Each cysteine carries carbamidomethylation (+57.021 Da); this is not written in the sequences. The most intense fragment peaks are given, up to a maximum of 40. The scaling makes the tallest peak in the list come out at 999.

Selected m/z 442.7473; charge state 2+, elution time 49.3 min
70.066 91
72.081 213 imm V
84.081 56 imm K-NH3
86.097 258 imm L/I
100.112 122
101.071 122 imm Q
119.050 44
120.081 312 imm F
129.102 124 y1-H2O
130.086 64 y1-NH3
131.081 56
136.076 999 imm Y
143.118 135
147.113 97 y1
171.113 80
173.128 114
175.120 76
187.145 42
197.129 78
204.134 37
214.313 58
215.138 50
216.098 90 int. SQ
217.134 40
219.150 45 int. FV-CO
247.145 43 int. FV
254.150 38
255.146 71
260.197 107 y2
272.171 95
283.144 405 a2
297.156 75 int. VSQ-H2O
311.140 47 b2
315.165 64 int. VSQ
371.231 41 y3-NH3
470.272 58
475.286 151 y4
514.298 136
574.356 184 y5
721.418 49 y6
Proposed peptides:
1) YFVSQLK, 98%
Formula: C43H65N9O11; Theoretical neutral mass: 883.4804 Da; Error: -0.3 ppm; Bond coverage: 5 of 6

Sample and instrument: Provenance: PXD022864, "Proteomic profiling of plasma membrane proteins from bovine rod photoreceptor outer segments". The study covers Bos taurus and Mus musculus. Experimental condition: material: retina serial section; section number: 4. The sample was digested using trypsin. These are HCD spectra acquired on Q Exactive HF.